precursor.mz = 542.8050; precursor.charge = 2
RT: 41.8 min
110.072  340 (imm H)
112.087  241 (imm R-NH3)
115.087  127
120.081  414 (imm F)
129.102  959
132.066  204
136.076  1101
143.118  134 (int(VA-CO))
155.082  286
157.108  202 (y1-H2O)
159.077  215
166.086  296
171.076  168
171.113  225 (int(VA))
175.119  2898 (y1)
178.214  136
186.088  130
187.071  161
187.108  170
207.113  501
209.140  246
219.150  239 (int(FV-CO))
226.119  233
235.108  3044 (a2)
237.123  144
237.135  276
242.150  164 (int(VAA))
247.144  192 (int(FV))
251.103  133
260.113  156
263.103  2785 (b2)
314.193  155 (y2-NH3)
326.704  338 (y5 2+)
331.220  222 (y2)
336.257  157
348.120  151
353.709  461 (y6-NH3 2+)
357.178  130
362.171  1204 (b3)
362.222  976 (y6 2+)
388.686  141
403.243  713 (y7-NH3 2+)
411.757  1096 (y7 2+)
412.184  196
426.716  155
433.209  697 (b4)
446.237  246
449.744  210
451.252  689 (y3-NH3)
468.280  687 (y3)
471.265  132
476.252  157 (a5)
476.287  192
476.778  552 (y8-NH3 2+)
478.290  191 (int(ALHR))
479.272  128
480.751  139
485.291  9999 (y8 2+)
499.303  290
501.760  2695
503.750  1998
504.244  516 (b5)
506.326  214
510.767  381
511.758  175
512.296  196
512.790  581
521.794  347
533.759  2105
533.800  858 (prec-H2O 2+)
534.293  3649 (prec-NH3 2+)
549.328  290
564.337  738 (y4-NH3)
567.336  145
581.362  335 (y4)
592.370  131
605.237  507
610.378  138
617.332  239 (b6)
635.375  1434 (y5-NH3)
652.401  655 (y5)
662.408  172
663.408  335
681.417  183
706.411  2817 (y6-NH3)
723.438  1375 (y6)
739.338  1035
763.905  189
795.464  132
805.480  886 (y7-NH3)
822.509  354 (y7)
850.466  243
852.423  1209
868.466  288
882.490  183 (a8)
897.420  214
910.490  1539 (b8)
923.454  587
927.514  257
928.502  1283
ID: DFVAALHRR [near certain, 99%]
Modified residues: none
Mass error: +1.6 ppm
Share of listed intensity explained: 65%
Cleavages seen: 8 of 8
Protein: Atrial natriuretic peptide receptor 1 (NPR1, P16066)
Taxon: Homo sapiens
Stretches of unproven order: none

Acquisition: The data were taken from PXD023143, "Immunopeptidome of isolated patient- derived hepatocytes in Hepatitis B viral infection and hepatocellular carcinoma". Taxon: Homo sapiens. Conditions of this sample: extract: HLA-I bound peptides (immunoprecipitation). The peptides were analyzed without enzymatic digestion. Measured on Orbitrap Fusion Lumos (HCD).